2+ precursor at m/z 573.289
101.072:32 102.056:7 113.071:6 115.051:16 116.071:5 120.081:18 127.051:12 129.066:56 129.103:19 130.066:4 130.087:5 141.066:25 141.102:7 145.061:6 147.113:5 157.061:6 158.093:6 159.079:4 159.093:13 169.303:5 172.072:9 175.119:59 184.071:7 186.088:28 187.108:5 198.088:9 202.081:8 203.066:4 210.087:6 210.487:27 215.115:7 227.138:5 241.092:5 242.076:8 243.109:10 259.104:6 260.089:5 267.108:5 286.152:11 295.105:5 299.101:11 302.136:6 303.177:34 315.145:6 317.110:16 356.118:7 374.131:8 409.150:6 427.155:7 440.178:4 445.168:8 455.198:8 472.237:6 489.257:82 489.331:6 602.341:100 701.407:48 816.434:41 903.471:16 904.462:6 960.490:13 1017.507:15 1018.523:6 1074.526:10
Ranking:
#1 AGGGSDVLWQR | confident, 99%
Modifications: none | Elemental formula: C49H76N16O16 | Monoisotopic mass: 1144.5625 Da | Explained intensity: 74% | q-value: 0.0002 | Organism: Cupriavidus necator
Peak annotations:
101.072 32 a2
102.056 7 ?
113.071 6 ?
115.051 16 int(GG)
116.071 5 ?
120.081 18 ?
127.051 12 int(GS-H2O)
129.066 56 b2
129.103 19 ?
130.066 4 ?
130.087 5 ?
141.066 25 ?
141.102 7 ?
145.061 6 int(GS)
147.113 5 ?
157.061 6 ?
158.093 6 a3
159.079 4 ?
159.093 13 Imm-W
169.303 5 ?
172.072 9 int(GGG)
175.119 59 y1
184.071 7 int(GGS-H2O)
186.088 28 b3
187.108 5 ?
198.088 9 ?
202.081 8 int(GGS)
203.066 4 int(SD)
210.087 6 ?
210.487 27 ?
215.115 7 a4
227.138 5 ?
241.092 5 ?
242.076 8 int(GSD-H2O)
243.109 10 b4
259.104 6 int(GGGS)
260.089 5 int(GSD)
267.108 5 ?
286.152 11 y2-NH3
295.105 5 ?
299.101 11 ?
302.136 6 int(SDV)
303.177 34 y2
315.145 6 int(WQ)
317.110 16 int(GGSD)
356.118 7 ?
374.131 8 ?
409.150 6 ?
427.155 7 b6-H2O
440.178 4 ?
445.168 8 b6
455.198 8 ?
472.237 6 y3-NH3
489.257 82 y3
489.331 6 ?
602.341 100 y4
701.407 48 y5
816.434 41 y6
903.471 16 y7
904.462 6 ?
960.490 13 y8
1017.507 15 y9
1018.523 6 ?
1074.526 10 y10

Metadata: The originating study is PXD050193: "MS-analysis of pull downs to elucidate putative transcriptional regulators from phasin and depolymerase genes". Organism(s): Cupriavidus necator H16. The peptides result from digestion with trypsin. Instrument used: Q Exactive HF. The peak lists were processed by MaxQuant, which moves fragments of known charge to their 1+ m/z.